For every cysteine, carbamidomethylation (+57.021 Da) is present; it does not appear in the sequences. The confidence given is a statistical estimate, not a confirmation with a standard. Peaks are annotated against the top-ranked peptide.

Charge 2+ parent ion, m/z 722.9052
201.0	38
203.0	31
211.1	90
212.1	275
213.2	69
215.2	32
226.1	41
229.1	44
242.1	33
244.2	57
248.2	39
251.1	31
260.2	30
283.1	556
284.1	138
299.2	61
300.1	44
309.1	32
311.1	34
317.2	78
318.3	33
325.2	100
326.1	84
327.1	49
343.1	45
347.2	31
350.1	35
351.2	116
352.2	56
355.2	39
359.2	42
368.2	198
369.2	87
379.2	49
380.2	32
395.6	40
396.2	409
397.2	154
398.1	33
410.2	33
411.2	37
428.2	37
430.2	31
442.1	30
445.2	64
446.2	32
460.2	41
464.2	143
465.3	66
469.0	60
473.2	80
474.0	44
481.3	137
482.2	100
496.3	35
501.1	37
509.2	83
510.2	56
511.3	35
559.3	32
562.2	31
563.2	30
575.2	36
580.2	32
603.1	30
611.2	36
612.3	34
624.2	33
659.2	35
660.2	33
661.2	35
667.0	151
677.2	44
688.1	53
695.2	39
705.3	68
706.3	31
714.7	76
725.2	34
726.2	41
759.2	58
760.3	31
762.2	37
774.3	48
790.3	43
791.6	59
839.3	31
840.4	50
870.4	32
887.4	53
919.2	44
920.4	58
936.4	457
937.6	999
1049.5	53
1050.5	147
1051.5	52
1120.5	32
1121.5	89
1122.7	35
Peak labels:
260.2 y2
317.2 y3
464.2 y4
936.4 y8
1049.5 y9
1120.5 y10
211.1 b2
325.2 b3
396.2 b4
509.2 b5
242.1 y2-H2O
299.2 y3-H2O
379.2 b4-NH3
368.2 a4
481.3 a5
397.2 b4 13C
First choice: LPNALPNNFFGIK
ID confidence: 99%
Mods: none | Theoretical neutral mass: 1443.7874 Da | Share of listed intensity explained: 27% | Cleavages seen: 7 of 12 | Protein match: Sporulation-delaying protein SdpA (sdpA, O34889) | Observed mass: 1443.796 Da

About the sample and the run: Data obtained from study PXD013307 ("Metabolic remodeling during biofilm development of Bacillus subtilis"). The specimen is from Bacillus subtilis subsp. subtilis NCIB 3610 = ATCC 6051 = DSM 10. Recorded for this sample: strain: NCIB 3610; material: pellicle biofilm cells; time: 28 h. Enzyme: trypsin. The fragments were produced by HCD. Fragment m/z values are accurate only to about 0.5.